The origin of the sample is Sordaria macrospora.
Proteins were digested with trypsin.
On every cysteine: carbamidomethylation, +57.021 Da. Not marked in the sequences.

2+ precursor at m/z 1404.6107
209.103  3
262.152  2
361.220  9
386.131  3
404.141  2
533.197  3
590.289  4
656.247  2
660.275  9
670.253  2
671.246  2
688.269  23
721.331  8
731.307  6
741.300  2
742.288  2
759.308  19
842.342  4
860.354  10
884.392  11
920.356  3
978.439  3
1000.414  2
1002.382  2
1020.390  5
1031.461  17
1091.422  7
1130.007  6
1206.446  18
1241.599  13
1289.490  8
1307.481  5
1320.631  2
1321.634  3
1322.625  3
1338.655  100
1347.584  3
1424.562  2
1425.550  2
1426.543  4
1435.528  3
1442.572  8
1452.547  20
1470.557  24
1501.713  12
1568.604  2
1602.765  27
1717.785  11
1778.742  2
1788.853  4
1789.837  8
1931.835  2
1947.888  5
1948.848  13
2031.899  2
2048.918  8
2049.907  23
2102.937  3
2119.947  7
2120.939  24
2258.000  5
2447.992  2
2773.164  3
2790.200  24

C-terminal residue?
Residue: arginine (R).

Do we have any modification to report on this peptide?
No reportable modification.

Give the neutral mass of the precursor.
2807.207 Da, i.e. (m/z − 1.00728) × 2.

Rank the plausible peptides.
DSNSFHATCADTYPPIFYMNDVSR
How sure: 0.99
Runners-up: none found

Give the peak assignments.
1338.655  y_11
1602.765  y_13
1470.557  b_13
2120.939  y_18
2049.907  y_17
688.269  b_6
1452.547  b_13-H2O
759.308  b_7
1206.446  b_11
1031.461  y_8
1948.848  y_16
1241.599  y_10
1501.713  y_12
1717.785  y_14
884.392  y_7
860.354  b_8
660.275  a_6
361.220  y_3
1289.490  b_12-H2O
1442.572  a_13
721.331  y_6
1091.422  b_10
731.307  a_7
2258.000  y_19
1020.390  b_9
590.289  y_5
842.342  b_8-H2O
1321.634  y_11-NH3
2102.937  y_18-H2O
209.103  int HA
533.197  b_5-H2O
386.131  b_4-H2O
670.253  b_6-H2O
2031.899  y_17-H2O
2447.992  b_21
1320.631  y_11-H2O
262.152  y_2
671.246  b_6-NH3
1931.835  y_16-NH3
404.141  b_4
1002.382  b_9-H2O
741.300  b_7-H2O

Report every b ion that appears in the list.
b4, b6, b7, b8, b9, b10, b11, b13 and b21.